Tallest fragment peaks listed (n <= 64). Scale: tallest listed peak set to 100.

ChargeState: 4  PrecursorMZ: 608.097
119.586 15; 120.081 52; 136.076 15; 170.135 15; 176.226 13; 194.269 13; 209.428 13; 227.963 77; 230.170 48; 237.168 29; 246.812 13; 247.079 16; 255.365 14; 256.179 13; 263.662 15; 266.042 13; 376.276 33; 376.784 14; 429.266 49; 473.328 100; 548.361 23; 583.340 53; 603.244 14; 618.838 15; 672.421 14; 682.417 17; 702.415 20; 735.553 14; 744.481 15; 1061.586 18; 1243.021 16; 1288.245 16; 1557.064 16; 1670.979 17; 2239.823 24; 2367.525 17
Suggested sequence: [+229.1629]-AQPGFGEDEVTIVLTGLPK[+229.1629] (prob. 90%)
Modified residues: a TMT 6/10/11-plex tag on the N-terminus and a TMT 6/10/11-plex tag on K19
Matched intensity: 45%
Bond coverage: 5 of 18
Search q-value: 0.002
Peak annotations:
119.586 15 [none]; 120.081 52 [immonium F]; 136.076 15 [none]; 170.135 15 [none]; 176.226 13 [none]; 194.269 13 [none]; 209.428 13 [none]; 227.963 77 [none]; 230.170 48 [cleaved tag]; 237.168 29 [y2(2+)]; 246.812 13 [none]; 247.079 16 [none]; 255.365 14 [none]; 256.179 13 [none]; 263.662 15 [none]; 266.042 13 [none]; 376.276 33 [y1]; 376.784 14 [none]; 429.266 49 [b2]; 473.328 100 [y2]; 548.361 23 [none]; 583.340 53 [b4]; 603.244 14 [internal-PGFGED]; 618.838 15 [none]; 672.421 14 [none]; 682.417 17 [none]; 702.415 20 [none]; 735.553 14 [none]; 744.481 15 [y5]; 1061.586 18 [none]; 1243.021 16 [none]; 1288.245 16 [none]; 1557.064 16 [none]; 1670.979 17 [none]; 2239.823 24 [none]; 2367.525 17 [none]

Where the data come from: Source organism: Drosophila melanogaster. Conditions of this sample: material: embryos; time: 18-24 h after egg laying; extract: anti-HA immunoprecipitation; mixed conditions: BRWD3-HA IP and Oregon-R control IP, 3 replicates each. The peptides come from proteins digested with trypsin. Acquisition details: instrument Orbitrap Fusion, fragmentation HCD.